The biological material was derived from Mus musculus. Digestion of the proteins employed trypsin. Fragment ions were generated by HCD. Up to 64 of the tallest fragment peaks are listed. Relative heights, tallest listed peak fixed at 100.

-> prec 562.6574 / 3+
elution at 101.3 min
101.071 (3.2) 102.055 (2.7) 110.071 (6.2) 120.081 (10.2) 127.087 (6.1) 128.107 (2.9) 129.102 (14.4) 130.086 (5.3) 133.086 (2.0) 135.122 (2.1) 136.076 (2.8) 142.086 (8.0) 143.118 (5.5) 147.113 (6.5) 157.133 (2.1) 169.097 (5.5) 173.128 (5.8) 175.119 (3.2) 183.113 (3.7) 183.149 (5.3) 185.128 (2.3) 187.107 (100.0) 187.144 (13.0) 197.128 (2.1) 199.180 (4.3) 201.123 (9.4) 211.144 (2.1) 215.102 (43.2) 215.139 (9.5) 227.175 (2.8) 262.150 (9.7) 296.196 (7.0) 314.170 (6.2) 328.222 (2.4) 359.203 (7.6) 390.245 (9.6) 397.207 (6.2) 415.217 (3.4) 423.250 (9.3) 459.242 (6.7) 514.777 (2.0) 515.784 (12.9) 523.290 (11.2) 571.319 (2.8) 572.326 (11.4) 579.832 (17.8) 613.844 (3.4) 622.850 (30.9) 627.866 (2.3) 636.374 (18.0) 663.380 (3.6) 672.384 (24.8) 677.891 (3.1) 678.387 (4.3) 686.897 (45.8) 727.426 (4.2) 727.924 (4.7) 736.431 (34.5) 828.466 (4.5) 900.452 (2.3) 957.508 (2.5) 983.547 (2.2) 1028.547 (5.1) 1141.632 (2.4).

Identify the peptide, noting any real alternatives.
DVVTLLAEGLRESRK (confidence 0.99)

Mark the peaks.
a(2)	187.107
y(12) 2+	686.897
b(2)	215.102
y(13) 2+	736.431
y(11) 2+	636.374
y(10) 2+	579.832
y(1)-H2O	129.102
internal-TL-CO	187.144
y(9) 2+	523.290
y(3)	390.245
internal-TL	215.139
internal-VT	201.123
y(7) 2+	423.250
y(1)	147.113
b(4)-H2O	397.207
b(3)	314.170
internal-VT-CO	173.128
y(1)-NH3	130.086
y(9)-NH3	1028.547
y(13)-NH3 2+	727.924
y(7)-NH3	828.466
y(12)-NH3 2+	678.387
internal-LL-CO	199.180
y(13)-H2O 2+	727.426
internal-VT-H2O	183.113
b(4)	415.217
y(12)-H2O 2+	677.891
y(10)-NH3 2+	571.319
internal-LL	227.175
immonium E	102.055
y(8)-NH3	957.508
internal-TLL	328.222
y(10)-NH3	1141.632
y(11)-NH3 2+	627.866
internal-LA	185.128
internal-TL-H2O	197.128
internal-LA-CO	157.133
y(9)-NH3 2+	514.777

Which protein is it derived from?
Branched-chain alpha-ketoacid dehydrogenase kinase (Bckdk, O55028), residues 164 to 178.